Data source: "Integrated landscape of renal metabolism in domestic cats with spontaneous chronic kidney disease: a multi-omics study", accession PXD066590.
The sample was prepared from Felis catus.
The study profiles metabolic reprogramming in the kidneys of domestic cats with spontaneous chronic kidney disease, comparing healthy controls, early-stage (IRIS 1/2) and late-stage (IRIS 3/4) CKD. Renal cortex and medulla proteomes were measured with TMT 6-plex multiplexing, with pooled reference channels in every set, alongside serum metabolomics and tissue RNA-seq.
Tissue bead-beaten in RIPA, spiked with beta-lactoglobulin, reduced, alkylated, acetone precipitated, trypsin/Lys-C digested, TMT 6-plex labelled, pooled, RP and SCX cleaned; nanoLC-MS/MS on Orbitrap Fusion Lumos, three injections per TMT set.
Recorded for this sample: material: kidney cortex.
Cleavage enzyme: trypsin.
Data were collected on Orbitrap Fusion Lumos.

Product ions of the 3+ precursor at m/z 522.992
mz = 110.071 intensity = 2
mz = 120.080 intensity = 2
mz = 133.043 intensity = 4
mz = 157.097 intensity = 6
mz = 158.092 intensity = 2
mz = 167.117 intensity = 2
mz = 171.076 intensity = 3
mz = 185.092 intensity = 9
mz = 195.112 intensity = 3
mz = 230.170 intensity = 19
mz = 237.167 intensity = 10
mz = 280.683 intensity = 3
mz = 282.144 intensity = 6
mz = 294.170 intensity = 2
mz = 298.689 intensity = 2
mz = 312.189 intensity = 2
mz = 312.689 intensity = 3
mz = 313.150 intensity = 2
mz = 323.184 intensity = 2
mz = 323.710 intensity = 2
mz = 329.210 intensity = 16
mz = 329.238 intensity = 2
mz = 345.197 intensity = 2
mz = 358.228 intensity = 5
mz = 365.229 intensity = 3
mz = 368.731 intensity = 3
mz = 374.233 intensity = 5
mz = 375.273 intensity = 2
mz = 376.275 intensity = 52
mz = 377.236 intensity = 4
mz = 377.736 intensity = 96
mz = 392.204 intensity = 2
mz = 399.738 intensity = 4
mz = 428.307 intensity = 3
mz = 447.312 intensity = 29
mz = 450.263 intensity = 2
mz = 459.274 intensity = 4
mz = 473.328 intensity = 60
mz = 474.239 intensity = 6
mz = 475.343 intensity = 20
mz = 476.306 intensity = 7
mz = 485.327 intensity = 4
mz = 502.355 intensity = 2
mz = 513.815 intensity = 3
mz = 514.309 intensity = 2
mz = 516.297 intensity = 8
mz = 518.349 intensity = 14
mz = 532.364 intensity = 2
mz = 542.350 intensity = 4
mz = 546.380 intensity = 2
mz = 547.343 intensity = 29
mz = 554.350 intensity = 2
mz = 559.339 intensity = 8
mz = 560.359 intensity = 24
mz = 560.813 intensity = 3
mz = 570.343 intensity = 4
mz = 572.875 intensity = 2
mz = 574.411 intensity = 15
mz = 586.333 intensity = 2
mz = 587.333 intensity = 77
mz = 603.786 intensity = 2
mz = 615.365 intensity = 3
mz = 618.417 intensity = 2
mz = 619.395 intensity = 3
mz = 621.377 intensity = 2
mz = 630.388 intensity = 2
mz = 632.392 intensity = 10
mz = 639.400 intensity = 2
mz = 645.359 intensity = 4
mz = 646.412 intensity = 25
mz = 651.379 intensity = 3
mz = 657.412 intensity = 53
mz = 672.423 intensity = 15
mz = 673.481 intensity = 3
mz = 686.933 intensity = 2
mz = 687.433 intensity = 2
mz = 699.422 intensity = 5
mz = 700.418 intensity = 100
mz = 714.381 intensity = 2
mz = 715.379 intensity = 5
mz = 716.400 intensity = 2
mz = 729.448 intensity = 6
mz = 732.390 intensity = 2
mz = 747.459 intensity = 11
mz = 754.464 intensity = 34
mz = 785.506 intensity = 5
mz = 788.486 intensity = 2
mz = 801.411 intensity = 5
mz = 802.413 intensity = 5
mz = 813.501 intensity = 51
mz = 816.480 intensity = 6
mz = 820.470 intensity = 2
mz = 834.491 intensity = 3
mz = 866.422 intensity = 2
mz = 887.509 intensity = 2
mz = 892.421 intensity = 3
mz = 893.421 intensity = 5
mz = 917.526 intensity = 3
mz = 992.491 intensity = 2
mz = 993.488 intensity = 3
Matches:
- (+229.16)-QTGAILPPSPK(+229.16), 99%
PTMs: a TMT 6/10/11-plex tag on the N-terminus and a TMT 6/10/11-plex tag on K11 | Molecular formula: C66[13C]8H125N15[15N]2O19 | Calculated monoisotopic mass: 1565.9547 Da | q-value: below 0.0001 | Source protein: Dihydrolipoamide acetyltransferase component of pyruvate dehydrogenase complex (DBT, A0ABI7YYP4) | Measured neutral mass: 1565.954 Da
Assigned peaks: 376.275 is y1; 473.328 is y2; 237.167 is y2++; 560.359 is y3; 280.683 is y3++; 657.412 is y4; 329.210 is y4++; 754.464 is y5; 377.736 is y5++; 358.228 is b1; 459.274 is b2; 516.297 is b3; 587.333 is b4; 700.418 is b5; 813.501 is b6; 542.350 is y3-H2O; 639.400 is y4-H2O; 368.731 is y5-H2O++; 559.339 is a4; 672.423 is a5; 785.506 is a6; 157.097 is int PS-CO; 167.117 is int PP-CO; 185.092 is int PS; 195.112 is int PP; 282.144 is int PPS; 230.170 is tag ion